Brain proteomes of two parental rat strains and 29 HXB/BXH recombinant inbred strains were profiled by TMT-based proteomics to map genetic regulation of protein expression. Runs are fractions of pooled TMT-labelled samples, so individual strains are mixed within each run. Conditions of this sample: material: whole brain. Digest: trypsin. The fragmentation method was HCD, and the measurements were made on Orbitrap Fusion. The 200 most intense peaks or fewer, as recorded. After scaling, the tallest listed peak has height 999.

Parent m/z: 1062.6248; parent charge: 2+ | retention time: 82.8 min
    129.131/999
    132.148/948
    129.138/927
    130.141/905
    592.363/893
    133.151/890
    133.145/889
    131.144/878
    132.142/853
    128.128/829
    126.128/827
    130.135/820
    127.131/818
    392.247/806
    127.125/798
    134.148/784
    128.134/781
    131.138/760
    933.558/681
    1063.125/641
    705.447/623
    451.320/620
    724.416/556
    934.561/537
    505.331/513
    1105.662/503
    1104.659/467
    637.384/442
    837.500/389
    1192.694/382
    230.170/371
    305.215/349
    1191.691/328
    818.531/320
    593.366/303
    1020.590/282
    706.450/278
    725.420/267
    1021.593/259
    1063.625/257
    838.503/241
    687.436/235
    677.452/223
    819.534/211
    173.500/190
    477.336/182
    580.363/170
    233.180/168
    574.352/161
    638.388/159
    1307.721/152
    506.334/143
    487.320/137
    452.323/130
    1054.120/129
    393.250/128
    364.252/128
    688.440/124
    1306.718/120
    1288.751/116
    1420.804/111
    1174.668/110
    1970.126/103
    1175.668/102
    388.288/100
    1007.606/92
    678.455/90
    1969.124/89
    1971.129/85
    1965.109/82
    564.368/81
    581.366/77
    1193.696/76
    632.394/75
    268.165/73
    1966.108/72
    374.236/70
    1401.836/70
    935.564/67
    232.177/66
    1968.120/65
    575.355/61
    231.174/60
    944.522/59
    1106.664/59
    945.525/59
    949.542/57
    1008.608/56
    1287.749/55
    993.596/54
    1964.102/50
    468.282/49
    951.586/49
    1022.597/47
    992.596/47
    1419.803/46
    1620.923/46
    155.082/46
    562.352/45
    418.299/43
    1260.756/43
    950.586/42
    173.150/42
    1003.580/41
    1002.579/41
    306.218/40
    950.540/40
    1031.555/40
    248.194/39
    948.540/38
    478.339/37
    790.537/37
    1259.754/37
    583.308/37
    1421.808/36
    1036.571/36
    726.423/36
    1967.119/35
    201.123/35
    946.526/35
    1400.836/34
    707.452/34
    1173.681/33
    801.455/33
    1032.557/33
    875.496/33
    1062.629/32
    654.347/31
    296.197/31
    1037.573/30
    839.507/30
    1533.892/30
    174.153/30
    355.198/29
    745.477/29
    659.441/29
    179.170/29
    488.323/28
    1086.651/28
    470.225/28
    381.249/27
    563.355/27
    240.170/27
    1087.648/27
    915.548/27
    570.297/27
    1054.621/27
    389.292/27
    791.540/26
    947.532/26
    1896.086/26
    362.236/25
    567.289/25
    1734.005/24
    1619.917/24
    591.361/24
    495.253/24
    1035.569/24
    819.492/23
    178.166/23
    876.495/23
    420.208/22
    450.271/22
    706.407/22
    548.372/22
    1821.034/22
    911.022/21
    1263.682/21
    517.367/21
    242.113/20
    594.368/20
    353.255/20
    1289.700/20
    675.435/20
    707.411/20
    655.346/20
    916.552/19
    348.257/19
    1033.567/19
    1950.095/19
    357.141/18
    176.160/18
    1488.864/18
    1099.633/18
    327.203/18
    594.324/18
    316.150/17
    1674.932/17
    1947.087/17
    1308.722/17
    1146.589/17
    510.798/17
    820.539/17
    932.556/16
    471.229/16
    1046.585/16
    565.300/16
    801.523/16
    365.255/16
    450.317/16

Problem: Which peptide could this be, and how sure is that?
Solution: [TMTpro]-SISIIDSPGILSGEK[TMTpro] (prob. 0.99)

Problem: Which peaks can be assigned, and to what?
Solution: 126.128 is reporter; 127.125 is reporter; 127.131 is reporter; 128.128 is reporter; 128.134 is reporter; 129.131 is reporter; 129.138 is reporter; 130.135 is reporter; 130.141 is reporter; 131.138 is reporter; 131.144 is reporter; 132.142 is reporter; 132.148 is reporter; 133.145 is reporter; 133.151 is reporter; 134.148 is reporter; 155.082 is internal PG; 201.123 is internal IS; 242.113 is internal SPG; 268.165 is internal PGI; 305.215 is whole tag; 306.218 is whole tag isotope; 316.150 is internal IDS; 355.198 is internal SPGI; 357.141 is internal DSPG; 364.252 is a1; 365.255 is a1 isotope; 381.249 is internal PGIL; 392.247 is b1; 393.250 is b1 isotope; 451.320 is y1; 452.323 is y1 isotope; 468.282 is internal PGILS; 477.336 is a2; 478.339 is a2 isotope; 487.320 is b2-H2O; 488.323 is b2-H2O isotope; 505.331 is b2; 506.334 is b2 isotope; 562.352 is y2-H2O; 563.355 is y2-H2O isotope; 564.368 is a3; 574.352 is b3-H2O; 575.355 is b3-H2O isotope; 580.363 is y2; 581.366 is y2 isotope; 592.363 is b3; 593.366 is b3 isotope; 594.368 is b3 2nd isotope; 637.384 is y3; 638.388 is y3 isotope; 677.452 is a4; 678.455 is a4 isotope; 687.436 is b4-H2O; 688.440 is b4-H2O isotope; 705.447 is b4; 706.407 is y4-H2O; 706.450 is b4 isotope; 707.411 is y4-H2O isotope; 707.452 is b4 2nd isotope; 724.416 is y4; 725.420 is y4 isotope; 726.423 is y4 2nd isotope; 790.537 is a5; 791.540 is a5 isotope; 801.455 is y13-H2O++; 818.531 is b5; 819.492 is y5-H2O; 819.534 is b5 isotope; 820.539 is b5 2nd isotope; 837.500 is y5; 838.503 is y5 isotope; 839.507 is y5 2nd isotope; 915.548 is b6-H2O; 916.552 is b6-H2O isotope; 933.558 is b6; 934.561 is b6 isotope; 935.564 is b6 2nd isotope; 950.586 is y6; 951.586 is y6 isotope; 992.596 is a7; 993.596 is a7 isotope; 1002.579 is b7-H2O; 1003.580 is b7-H2O isotope; 1007.606 is y7; 1008.608 is y7 isotope; 1020.590 is b7; 1021.593 is b7 isotope; 1022.597 is b7 2nd isotope; 1054.120 is precursor-NH3++; 1054.621 is precursor-NH3++ isotope; 1062.629 is precursor++; 1086.651 is y8-H2O; 1087.648 is y8-H2O isotope; 1099.633 is b8-H2O; 1104.659 is y8; 1105.662 is y8 isotope; 1106.664 is y8 2nd isotope; 1173.681 is y9-H2O; 1174.668 is b9; 1175.668 is b9 isotope; 1191.691 is y9; 1192.694 is y9 isotope; 1193.696 is y9 2nd isotope; 1259.754 is a10; 1260.756 is a10 isotope; 1287.749 is b10; 1289.700 is y10-NH3; 1306.718 is y10; 1307.721 is y10 isotope; 1308.722 is y10 2nd isotope; 1400.836 is b11; 1419.803 is y11; 1619.917 is y13; 1620.923 is y13 isotope

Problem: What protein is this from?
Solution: EH-domain containing 4 (Ehd4, Q8R3Z7), residues 159 to 173.